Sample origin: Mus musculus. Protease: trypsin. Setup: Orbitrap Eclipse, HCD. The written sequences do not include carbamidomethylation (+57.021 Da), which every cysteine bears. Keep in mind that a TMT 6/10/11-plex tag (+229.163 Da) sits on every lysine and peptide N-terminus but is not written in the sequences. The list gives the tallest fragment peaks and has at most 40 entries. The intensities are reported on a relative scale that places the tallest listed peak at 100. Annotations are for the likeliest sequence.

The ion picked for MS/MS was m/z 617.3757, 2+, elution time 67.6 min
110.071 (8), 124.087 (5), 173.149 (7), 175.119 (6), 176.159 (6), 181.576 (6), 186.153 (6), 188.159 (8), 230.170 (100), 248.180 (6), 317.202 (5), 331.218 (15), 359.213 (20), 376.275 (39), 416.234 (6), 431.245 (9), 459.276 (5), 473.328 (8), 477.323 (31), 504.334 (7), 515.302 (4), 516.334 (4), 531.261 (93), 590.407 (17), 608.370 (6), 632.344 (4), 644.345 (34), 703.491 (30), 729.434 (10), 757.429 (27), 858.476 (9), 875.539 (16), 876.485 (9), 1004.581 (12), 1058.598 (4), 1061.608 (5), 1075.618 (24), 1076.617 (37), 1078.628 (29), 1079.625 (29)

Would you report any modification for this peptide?
No, none to report.

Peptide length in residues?
7 residues long.

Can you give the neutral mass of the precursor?
It comes to 1232.737 Da, via (m/z − 1.00728) × 2.

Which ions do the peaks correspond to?
| m/z | ion |
|---|---|
| 376.28 | y1 |
| 477.32 | y2 |
| 590.41 | y3 |
| 703.49 | y4 |
| 875.54 | y6 |
| 359.21 | b1 |
| 416.23 | b2 |
| 531.26 | b3 |
| 644.35 | b4 |
| 757.43 | b5 |
| 858.48 | b6 |
| 331.22 | a1 |
| 729.43 | a5 |
| 608.37 | parent-18(2+) |
| 230.17 | intact tag |

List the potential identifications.
EGDLLTK
P(correct): 99%

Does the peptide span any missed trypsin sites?
None.